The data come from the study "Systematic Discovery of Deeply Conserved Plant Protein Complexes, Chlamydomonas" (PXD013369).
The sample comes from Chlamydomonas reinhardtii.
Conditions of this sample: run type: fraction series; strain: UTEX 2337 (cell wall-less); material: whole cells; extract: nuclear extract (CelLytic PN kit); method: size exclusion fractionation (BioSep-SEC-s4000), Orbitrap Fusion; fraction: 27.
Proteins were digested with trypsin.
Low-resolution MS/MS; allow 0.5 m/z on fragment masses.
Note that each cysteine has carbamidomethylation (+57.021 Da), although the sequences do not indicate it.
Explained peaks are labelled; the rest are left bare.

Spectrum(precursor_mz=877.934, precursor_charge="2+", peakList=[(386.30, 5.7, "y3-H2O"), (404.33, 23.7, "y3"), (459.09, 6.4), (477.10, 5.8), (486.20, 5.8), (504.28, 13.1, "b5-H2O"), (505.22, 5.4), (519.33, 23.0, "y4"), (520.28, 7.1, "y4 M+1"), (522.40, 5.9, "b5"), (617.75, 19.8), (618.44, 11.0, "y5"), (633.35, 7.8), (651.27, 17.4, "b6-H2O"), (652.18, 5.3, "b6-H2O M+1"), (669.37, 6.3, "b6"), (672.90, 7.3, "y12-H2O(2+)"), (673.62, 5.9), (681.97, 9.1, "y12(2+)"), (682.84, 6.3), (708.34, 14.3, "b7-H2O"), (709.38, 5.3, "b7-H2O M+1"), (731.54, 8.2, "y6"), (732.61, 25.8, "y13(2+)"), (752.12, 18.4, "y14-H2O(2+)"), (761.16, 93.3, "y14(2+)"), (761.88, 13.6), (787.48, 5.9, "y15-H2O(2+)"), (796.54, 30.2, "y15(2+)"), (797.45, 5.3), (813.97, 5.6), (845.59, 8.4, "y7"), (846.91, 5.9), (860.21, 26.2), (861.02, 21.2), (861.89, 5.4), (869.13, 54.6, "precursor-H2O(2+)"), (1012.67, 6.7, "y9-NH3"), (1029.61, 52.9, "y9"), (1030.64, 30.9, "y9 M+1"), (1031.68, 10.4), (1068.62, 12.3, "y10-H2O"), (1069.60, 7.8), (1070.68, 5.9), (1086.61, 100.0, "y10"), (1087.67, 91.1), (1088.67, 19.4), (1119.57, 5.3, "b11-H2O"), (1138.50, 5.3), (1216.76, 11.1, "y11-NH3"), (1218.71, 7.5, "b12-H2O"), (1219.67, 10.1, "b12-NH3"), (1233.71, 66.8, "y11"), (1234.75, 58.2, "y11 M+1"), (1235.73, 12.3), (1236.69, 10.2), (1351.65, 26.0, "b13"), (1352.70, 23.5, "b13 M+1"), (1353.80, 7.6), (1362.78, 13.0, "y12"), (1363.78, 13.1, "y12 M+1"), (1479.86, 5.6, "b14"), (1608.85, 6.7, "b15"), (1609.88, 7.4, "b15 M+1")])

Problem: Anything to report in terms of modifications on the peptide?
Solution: No reportable modification.

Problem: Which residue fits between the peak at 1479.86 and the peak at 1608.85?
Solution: The gap amounts to 128.99; the matching residue is glutamate (E) at residue mass 129.04.

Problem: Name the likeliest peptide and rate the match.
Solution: YAGTEFGPSNLVDKEK [near certain, 99%]

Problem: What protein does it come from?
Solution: Nitrogen regulatory protein PII (GLB1, A0ABF7PHF3), residues 124 to 139; it is shared, with other genes numbering 1.

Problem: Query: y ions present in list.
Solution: y3, y4, y5, y6, y7, y9, y10, y11, y12, y13, y14 and y15.

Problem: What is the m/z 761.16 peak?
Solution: At m/z 761.16 the ion is y14(2+), which denotes the last 14 residues (GTEFGPSNLVDKEK), charge 2+.

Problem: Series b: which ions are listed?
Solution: b5, b6, b13, b14 and b15.